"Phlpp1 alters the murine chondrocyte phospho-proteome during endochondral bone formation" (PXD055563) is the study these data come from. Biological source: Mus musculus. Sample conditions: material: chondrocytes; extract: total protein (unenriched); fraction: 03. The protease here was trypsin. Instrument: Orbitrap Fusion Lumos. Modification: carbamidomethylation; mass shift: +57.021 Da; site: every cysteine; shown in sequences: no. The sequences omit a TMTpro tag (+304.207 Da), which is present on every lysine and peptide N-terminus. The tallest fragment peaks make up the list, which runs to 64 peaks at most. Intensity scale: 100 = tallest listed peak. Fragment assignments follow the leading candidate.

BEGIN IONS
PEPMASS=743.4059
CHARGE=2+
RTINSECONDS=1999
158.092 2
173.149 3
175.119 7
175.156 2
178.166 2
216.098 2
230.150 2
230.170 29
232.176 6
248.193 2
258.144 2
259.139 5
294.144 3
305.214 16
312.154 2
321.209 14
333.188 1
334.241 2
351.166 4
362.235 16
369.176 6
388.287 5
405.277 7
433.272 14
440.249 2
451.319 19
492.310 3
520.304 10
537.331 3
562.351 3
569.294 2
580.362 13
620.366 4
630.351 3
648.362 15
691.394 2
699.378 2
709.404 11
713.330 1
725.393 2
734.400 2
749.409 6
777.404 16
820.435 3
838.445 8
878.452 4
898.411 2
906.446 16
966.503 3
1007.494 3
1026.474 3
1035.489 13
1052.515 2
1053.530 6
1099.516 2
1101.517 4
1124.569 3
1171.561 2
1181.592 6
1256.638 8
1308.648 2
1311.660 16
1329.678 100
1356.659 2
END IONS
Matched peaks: 305.21 cleaved tag; 334.24 a1; 362.24 b1; 405.28 a2; 433.27 b2; 451.32 y1; 492.31 a3; 520.30 b3; 562.35 y2-H2O; 580.36 y2; 620.37 a4; 630.35 b4-H2O; 648.36 b4; 691.39 y3-H2O; 709.40 y3; 734.40 prec-H2O²⁺; 749.41 a5; 777.40 b5; 820.44 y4-H2O; 838.45 y4; 878.45 a6; 906.45 b6; 966.50 y5; 1007.49 a7; 1035.49 b7; 1053.53 y6; 1124.57 y7
Candidate: GASQEEEK
Reliability: 0.99
Could also be: none close
Theoretical neutral mass: 1484.7968 Da | Precursor mass error: +0.3 ppm | Share of listed intensity explained: 46% | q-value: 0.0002 | Precursor neutral mass: 1484.797 Da | Order not shown by the fragments: none